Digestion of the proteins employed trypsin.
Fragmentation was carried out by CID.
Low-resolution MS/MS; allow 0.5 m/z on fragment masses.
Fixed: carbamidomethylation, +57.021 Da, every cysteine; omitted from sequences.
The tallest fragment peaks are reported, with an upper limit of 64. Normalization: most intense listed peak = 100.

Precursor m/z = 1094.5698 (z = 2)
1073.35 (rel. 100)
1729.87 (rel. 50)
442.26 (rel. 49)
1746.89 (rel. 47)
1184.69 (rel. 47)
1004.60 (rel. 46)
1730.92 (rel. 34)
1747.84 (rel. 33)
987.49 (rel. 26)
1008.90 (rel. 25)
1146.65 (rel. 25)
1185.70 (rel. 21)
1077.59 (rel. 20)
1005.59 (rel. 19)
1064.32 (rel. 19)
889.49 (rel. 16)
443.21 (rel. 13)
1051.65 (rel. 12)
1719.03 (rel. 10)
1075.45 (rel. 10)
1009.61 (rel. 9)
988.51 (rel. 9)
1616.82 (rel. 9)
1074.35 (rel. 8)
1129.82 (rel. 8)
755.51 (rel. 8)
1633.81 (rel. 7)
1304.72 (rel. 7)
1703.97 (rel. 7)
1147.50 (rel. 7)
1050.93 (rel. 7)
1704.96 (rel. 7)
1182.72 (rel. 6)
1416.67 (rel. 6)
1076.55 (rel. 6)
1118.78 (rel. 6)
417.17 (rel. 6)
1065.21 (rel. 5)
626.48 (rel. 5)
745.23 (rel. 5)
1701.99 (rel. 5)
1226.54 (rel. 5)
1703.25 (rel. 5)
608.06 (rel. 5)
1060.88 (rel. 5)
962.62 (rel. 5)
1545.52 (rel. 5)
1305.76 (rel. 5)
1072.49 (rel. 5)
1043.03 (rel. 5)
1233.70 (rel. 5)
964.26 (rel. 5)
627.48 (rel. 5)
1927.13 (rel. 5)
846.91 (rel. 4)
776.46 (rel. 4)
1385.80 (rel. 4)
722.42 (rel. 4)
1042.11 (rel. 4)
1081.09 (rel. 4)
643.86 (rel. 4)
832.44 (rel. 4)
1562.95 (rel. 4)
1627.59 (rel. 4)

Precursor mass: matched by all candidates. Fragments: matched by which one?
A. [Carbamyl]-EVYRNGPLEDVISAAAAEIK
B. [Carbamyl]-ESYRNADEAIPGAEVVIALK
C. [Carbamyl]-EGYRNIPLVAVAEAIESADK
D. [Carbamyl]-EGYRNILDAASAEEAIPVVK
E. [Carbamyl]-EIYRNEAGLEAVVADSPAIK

Selected: D, [Carbamyl]-EGYRNILDAASAEEAIPVVK. Ion matches (b and y): 1 for A, 1 for B, 4 for C, 16 for D and 1 for E.

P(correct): 0.90
Interpreted peaks:
y4+: 442.26
y6+: 626.48
y7+: 755.51
y12+: 1184.69
y19++: 1008.90
b6+: 776.46
b7+: 889.49
b8+: 1004.60
b9+: 1075.45
b10+: 1146.65
b11+: 1233.70
b12+: 1304.72
b14+: 1562.95
b15+: 1633.81
b16+: 1746.89
b8-NH3+: 987.49
b13-NH3+: 1416.67
b15-NH3+: 1616.82
b16-NH3+: 1729.87
y4+ iso1: 443.21
b8-NH3+ iso1: 988.51
b8+ iso1: 1005.59
b9+ iso1: 1076.55
b10+ iso1: 1147.50
y12+ iso1: 1185.70
b12+ iso1: 1305.76
b16-NH3+ iso1: 1730.92
b16+ iso1: 1747.84